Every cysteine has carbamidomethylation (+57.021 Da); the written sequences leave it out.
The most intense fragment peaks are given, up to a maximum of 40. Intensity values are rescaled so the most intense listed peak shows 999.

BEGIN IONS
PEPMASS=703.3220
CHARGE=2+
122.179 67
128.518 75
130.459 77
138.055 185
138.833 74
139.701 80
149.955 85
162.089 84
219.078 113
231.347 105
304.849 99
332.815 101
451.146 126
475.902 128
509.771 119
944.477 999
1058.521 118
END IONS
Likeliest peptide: AM(+15.99)ENPNSTIQER, probable
Modifications: oxidation on M2
Chemical formula: C55H92N18O23S
Calculated monoisotopic mass: 1404.6303 Da
Intensity explained: 47%
Source protein: carnitine O-palmitoyltransferase (LOC113498996, A0A7E5W3F8)
Organism: Trichoplusia ni
Labelled peaks: 944.48 = y8, 1058.52 = y9 +N, 219.08 = b2 +AM(+15.99)

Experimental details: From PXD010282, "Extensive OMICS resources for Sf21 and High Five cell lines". Organisms in this study: Spodoptera frugiperda and Trichoplusia ni. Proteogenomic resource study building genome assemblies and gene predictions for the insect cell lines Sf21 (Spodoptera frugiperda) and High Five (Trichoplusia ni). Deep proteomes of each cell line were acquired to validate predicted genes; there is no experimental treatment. Experimental condition: strain: High Five; material: cells; extract: tryptic peptides, high pH reversed-phase prefractionated; method: MaxQuant Andromeda peak list, HCD FTMS. Protein digestion was performed with trypsin. The software merged each recognised isotope cluster into one peak at charge 1.